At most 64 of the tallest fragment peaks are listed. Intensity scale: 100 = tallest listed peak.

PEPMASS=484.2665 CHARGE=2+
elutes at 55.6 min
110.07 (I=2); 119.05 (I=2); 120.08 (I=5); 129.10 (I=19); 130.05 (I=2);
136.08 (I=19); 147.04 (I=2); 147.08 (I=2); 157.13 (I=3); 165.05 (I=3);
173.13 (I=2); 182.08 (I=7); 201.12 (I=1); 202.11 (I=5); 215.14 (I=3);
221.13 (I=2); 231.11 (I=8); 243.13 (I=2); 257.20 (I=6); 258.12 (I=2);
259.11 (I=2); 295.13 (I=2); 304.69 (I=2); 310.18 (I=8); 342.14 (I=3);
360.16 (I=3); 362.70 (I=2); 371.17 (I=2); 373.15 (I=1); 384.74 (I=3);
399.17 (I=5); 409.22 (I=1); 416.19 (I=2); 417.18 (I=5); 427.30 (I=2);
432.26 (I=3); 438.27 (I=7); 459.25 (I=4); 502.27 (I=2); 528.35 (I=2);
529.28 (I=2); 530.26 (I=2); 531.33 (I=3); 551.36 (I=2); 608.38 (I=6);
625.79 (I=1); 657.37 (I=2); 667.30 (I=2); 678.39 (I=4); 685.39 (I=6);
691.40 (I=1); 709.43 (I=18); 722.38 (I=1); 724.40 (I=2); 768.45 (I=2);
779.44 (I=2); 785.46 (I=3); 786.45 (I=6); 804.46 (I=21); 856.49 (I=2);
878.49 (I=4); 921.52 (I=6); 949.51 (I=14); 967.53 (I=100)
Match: [-17.0265]-QFTGIKKY, firm, 99%
Modifications: cyclisation to pyroglutamate on the N-terminus; Formula: C47H70N10O12; Monoisotopic mass: 966.5175 Da; Matched intensity: 59%; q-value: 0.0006; Protein: ATP synthase F(0) complex subunit k, mitochondrial (ATP5MK, Q96IX5); Organism: Homo sapiens; Order not shown by the fragments: none
Fragment matches:
110.07 (I=2) <?>; 119.05 (I=2) <?>; 120.08 (I=5) <imm. F>; 129.10 (I=19) <?>; 130.05 (I=2) <?>;
136.08 (I=19) <imm. Y>; 147.04 (I=2) <?>; 147.08 (I=2) <?>; 157.13 (I=3) <?>; 165.05 (I=3) <?>;
173.13 (I=2) <?>; 182.08 (I=7) <y1>; 201.12 (I=1) <?>; 202.11 (I=5) <?>; 215.14 (I=3) <?>;
221.13 (I=2) <?>; 231.11 (I=8) <a2>; 243.13 (I=2) <?>; 257.20 (I=6) <?>; 258.12 (I=2) <?>;
259.11 (I=2) <b2>; 295.13 (I=2) <?>; 304.69 (I=2) <y5++>; 310.18 (I=8) <y2>; 342.14 (I=3) <b3-H2O>;
360.16 (I=3) <b3>; 362.70 (I=2) <?>; 371.17 (I=2) <?>; 373.15 (I=1) <?>; 384.74 (I=3) <?>;
399.17 (I=5) <b4-H2O>; 409.22 (I=1) <?>; 416.19 (I=2) <?>; 417.18 (I=5) <b4>; 427.30 (I=2) <int GIKK>;
432.26 (I=3) <?>; 438.27 (I=7) <y3>; 459.25 (I=4) <?>; 502.27 (I=2) <a5>; 528.35 (I=2) <?>;
529.28 (I=2) <?>; 530.26 (I=2) <b5>; 531.33 (I=3) <?>; 551.36 (I=2) <y4>; 608.38 (I=6) <y5>;
625.79 (I=1) <?>; 657.37 (I=2) <?>; 667.30 (I=2) <?>; 678.39 (I=4) <?>; 685.39 (I=6) <?>;
691.40 (I=1) <?>; 709.43 (I=18) <y6>; 722.38 (I=1) <?>; 724.40 (I=2) <?>; 768.45 (I=2) <b7-H2O>;
779.44 (I=2) <?>; 785.46 (I=3) <?>; 786.45 (I=6) <b7>; 804.46 (I=21) <?>; 856.49 (I=2) <y7>;
878.49 (I=4) <?>; 921.52 (I=6) <?>; 949.51 (I=14) <?>; 967.53 (I=100) <prec>

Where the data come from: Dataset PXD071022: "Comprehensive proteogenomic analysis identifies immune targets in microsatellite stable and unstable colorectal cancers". The sample originates from Homo sapiens. The sample: material: primary tumor tissue (colon); clinical group: colorectal adenocarcinoma; extract: HLA class I peptides (W6/32 immunoprecipitation). The analysis was done without digesting the sample with a protease. Instrument | Orbitrap Ascend.